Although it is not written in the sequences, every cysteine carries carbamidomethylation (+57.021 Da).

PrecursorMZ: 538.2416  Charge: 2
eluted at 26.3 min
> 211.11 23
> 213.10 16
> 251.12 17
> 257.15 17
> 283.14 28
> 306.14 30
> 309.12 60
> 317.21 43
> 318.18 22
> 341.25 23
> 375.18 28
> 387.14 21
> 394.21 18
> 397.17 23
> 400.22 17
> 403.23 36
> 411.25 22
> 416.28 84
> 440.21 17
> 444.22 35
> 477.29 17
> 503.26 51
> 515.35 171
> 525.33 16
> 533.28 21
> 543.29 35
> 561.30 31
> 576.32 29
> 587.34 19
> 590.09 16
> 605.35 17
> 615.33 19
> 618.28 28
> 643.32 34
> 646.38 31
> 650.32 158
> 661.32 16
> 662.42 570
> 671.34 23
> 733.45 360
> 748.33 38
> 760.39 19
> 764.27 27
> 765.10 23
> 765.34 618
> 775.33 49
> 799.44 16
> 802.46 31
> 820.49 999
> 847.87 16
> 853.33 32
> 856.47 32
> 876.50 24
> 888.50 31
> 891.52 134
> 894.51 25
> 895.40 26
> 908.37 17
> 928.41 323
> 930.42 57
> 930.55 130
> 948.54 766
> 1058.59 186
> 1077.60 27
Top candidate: FYDFNDVR (0.99)
Modified residues: none
Precursor mass error: -7.8 ppm
Explained intensity: 21%
Bonds covered: 4 of 7
Taxon: Periconia digitata
Order taken from the database: N5-R8
Marked peaks:
* 283.14 = a2
* 503.26 = y4
* 650.32 = y5
* 748.33 = y6-NH3
* 765.34 = y6
* 928.41 = y7

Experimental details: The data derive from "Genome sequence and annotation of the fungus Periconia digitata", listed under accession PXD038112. The specimen is from Periconia digitata. Conditions of this sample: strain: Y3 (CNCM I-4278); material: mycelium. Peptides were generated by digestion with trypsin. Spectrometer: timsTOF Pro.